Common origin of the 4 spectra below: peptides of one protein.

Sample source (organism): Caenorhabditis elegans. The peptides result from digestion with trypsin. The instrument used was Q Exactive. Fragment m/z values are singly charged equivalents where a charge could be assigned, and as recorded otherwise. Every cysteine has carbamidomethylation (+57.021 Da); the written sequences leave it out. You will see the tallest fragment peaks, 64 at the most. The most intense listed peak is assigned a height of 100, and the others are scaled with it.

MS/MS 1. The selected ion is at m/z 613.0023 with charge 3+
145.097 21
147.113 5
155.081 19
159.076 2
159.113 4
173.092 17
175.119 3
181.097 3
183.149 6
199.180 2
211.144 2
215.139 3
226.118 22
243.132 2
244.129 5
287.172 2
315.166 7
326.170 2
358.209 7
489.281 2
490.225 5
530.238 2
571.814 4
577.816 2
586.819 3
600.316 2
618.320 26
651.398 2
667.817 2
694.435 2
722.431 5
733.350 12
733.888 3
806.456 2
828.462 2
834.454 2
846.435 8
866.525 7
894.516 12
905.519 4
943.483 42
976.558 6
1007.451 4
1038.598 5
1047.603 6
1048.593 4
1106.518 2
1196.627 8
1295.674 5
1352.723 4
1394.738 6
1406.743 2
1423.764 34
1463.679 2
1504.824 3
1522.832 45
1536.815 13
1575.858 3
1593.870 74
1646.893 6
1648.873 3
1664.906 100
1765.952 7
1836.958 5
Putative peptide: ATAAVARPGVPLDEREGK, probability 99%
Identified fragments: 1664.906 = y16 | 1593.870 = y15 | 1522.832 = y14 | 943.483 = y8 | 1423.764 = y13 | 618.320 = y5 | 226.118 = b3-18 | 145.097 = a2 | 155.081 = b2-18 | 173.092 = b2 | 733.350 = y6 | 894.516 = b10 | 1196.627 = y11 | 846.435 = y7 | 315.166 = b4 | 866.525 = a10 | 1765.952 = y17 | 1646.893 = y16-18 | 183.149 = internal-PL-28 | 244.129 = b3 | 147.113 = y1 | 1352.723 = y12 | 1575.858 = y15-18 | 1504.824 = b15 | 326.170 = internal-PLD | 287.172 = a4 | 489.281 = y4 | 1406.743 = y13-17 | 211.144 = internal-PL

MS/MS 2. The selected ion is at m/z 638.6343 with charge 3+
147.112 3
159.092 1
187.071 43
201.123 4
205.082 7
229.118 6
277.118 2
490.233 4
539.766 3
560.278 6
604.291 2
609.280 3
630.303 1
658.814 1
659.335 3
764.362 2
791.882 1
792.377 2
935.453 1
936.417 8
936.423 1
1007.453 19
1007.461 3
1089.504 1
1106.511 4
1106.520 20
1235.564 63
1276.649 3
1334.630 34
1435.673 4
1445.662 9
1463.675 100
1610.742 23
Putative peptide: EGERPTEHAVEVEFVEG, probability 99%
Identified fragments: 1463.675 = b13 | 1235.564 = b11 | 187.071 = b2 | 1334.630 = b12 | 1610.742 = b14 | 1106.520 = b10 | 1007.453 = b9 | 1445.662 = b13-18 | 936.417 = b8 | 205.082 = y2 | 229.118 = internal-VE | 201.123 = internal-VE-28 | 1435.673 = a13 | 609.280 = b11-18^2+ | 277.118 = internal-EF | 658.814 = b12-18^2+ | 1089.504 = b10-17

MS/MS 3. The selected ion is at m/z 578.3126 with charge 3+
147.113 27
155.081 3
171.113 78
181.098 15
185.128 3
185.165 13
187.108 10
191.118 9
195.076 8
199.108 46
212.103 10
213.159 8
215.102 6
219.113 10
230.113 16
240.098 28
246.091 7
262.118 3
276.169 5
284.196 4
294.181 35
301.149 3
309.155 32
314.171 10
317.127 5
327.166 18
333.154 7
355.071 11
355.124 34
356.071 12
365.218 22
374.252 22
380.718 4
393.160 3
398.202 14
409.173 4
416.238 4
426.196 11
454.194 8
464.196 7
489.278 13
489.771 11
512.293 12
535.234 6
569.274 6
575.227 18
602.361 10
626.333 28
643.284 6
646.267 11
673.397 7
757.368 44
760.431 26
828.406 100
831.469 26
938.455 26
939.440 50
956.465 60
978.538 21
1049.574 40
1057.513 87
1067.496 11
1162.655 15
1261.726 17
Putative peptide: EQDVVIAFASALN[Deamidated]ARK, probability 99%
Identified fragments: 956.465 = b9-17 | 1049.574 = y10 | 355.124 = b3-18 | 240.098 = b2-18 | 147.113 = y1 | 831.469 = y8 | 760.431 = y7 | 374.252 = y3 | 978.538 = y9 | 1261.726 = y12 | 230.113 = a2 | 1162.655 = y11 | 489.278 = y4 | 489.771 = y9^2+ | 314.171 = internal-DVV | 602.361 = y5 | 454.194 = b4-18 | 673.397 = y6 | 416.238 = y8^2+ | 380.718 = y7^2+ | 284.196 = internal-VIA

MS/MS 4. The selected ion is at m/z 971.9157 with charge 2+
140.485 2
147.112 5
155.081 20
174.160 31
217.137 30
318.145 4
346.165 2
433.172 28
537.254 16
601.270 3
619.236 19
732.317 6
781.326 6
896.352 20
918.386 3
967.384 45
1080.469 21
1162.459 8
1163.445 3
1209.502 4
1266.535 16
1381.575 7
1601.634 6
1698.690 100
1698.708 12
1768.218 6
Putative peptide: MIPGYDGEIADEDMCVK, probability 99%
Identified fragments: 1698.690 = y15 | 967.384 = y8 | 217.137 = a2 | 433.172 = internal-PGYD | 1080.469 = y9 | 896.352 = y7 | 155.081 = internal-PG | 619.236 = internal-PGYDGE | 537.254 = y4 | 1266.535 = y11 | 1381.575 = y12 | 781.326 = y6 | 1601.634 = y14 | 147.112 = y1 | 1209.502 = y10 | 318.145 = internal-PGY

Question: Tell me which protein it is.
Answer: Propionyl-CoA carboxylase alpha chain, mitochondrial (pcca-1, Q19842).

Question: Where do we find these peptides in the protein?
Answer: ATAAVARPGVPLDEREGK (17-34), MIPGYDGEIADEDMCVK (177-193), EQDVVIAFASALNARK (507-522), EGERPTEHAVEVEFVEG (557-573).

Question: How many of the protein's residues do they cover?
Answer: Residue count: 68 covered of 724 total (9%).